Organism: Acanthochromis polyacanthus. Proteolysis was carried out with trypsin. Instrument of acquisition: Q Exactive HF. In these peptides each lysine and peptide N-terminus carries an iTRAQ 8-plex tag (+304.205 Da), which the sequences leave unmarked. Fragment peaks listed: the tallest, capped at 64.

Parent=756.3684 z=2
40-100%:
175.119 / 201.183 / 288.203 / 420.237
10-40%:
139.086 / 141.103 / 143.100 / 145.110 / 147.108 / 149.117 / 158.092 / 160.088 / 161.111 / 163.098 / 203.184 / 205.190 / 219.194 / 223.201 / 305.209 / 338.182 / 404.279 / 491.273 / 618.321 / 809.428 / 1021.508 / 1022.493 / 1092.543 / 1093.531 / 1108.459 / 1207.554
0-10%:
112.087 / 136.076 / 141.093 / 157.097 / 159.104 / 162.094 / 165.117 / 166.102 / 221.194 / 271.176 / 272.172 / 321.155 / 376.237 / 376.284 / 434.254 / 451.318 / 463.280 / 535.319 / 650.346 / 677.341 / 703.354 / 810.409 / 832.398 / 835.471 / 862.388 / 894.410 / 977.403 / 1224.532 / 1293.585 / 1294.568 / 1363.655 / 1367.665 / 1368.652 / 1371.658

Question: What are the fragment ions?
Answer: 175.119 [y1], 288.203 [y2], 618.321 [y6], 862.388 [y8], 977.403 [y9], 1108.459 [y10], 404.279 [b1], 535.319 [b2], 650.346 [b3], 894.410 [b5], 1224.532 [b9], 158.092 [y1-NH3], 271.176 [y2-NH3], 376.284 [a1], 112.087 [immonium R-NH3], 305.209 [whole tag]

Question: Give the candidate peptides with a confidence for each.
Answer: VMDEDGTGDLR (0.99)

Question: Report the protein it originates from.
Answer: Contactin 1b (A0A3Q1F225), residues 562 to 572.